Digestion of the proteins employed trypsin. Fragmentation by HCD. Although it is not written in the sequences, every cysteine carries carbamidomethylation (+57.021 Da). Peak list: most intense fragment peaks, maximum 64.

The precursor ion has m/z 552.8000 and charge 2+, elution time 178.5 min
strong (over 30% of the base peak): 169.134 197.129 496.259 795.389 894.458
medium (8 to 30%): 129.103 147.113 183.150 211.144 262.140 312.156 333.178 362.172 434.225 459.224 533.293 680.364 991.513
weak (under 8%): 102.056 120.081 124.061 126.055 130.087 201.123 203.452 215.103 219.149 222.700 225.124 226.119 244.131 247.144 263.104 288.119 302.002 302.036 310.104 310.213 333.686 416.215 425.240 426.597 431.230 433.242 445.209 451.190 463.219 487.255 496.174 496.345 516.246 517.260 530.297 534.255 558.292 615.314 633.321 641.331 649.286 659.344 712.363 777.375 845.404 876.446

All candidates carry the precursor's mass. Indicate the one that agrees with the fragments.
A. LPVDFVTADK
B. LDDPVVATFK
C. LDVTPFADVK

LPVDFVTADK, listed as A.

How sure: 0.99
Labelled peaks:
496.26 y9(2+)
795.39 y7
894.46 y8
169.13 internal PV-CO
197.13 internal PV
183.15 a2
991.51 y9
434.23 y4
211.14 b2
312.16 internal PVD
680.36 y6
147.11 y1
533.29 y5
262.14 y2
333.18 y3
459.22 internal PVDF
362.17 internal VDF
129.10 y1-H2O
558.29 internal PVDFV
130.09 y1-NH3
120.08 F immonium
263.10 internal DF
487.26 y9-H2O(2+)
425.24 b4
463.22 internal DFVT
777.38 y7-H2O
288.12 internal TAD
310.21 b3
247.14 internal FV
201.12 internal VT
659.34 internal PVDFVT
416.22 y4-H2O
876.45 y8-H2O
244.13 y2-H2O
219.15 internal FV-CO
215.10 internal VD